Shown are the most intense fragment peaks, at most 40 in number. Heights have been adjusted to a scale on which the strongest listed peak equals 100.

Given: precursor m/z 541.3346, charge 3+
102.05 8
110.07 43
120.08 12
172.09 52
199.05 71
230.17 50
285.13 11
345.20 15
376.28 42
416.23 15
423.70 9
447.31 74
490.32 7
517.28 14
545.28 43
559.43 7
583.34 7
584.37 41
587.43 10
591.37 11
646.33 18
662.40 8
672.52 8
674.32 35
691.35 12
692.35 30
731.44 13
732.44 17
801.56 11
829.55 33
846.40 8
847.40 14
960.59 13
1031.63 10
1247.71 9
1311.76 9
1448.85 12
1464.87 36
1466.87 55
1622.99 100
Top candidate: (tmt)-K(tmt)LEMATNK(tmt) (high)
PTMs: a TMT 6/10/11-plex tag on the N-terminus, a TMT 6/10/11-plex tag on K1 and a TMT 6/10/11-plex tag on K8 | Formula: C63[13C]12H131N14[15N]3O19S | Calculated mass: 1620.9841 Da | Mass error: -1.3 ppm | Intensity explained: 22% | Cleavages seen: 6 of 7 | Protein: Switch-associated protein 70 (SWAP70, Q9UH65) | Position in protein: 523-530 | Protein's organism: Homo sapiens | Precursor neutral mass: 1620.982 Da | Stretches of unproven order: L2-E3
Labelled peaks:
102.05 8 imm E
110.07 43 unknown
120.08 12 unknown
172.09 52 unknown
199.05 71 unknown
230.17 50 whole tag
285.13 11 unknown
345.20 15 unknown
376.28 42 y1
416.23 15 unknown
423.70 9 unknown
447.31 74 unknown
490.32 7 y2
517.28 14 unknown
545.28 43 unknown
559.43 7 a1
583.34 7 unknown
584.37 41 unknown
587.43 10 b1
591.37 11 y3
646.33 18 unknown
662.40 8 y4
672.52 8 a2
674.32 35 unknown
691.35 12 unknown
692.35 30 unknown
731.44 13 unknown
732.44 17 unknown
801.56 11 a3
829.55 33 b3
846.40 8 unknown
847.40 14 unknown
960.59 13 b4
1031.63 10 b5
1247.71 9 unknown
1311.76 9 unknown
1448.85 12 unknown
1464.87 36 unknown
1466.87 55 unknown
1622.99 100 unknown

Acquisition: The sample originates from Homo sapiens. Sample details: material: esophageal biopsy; multiplexed: Barrett's esophagus, paired adjacent normal and non-Barrett's control biopsies. Digested with trypsin. The instrument was Q Exactive HF-X. Fragments with a clear isotope pattern were recalculated as singly charged ions.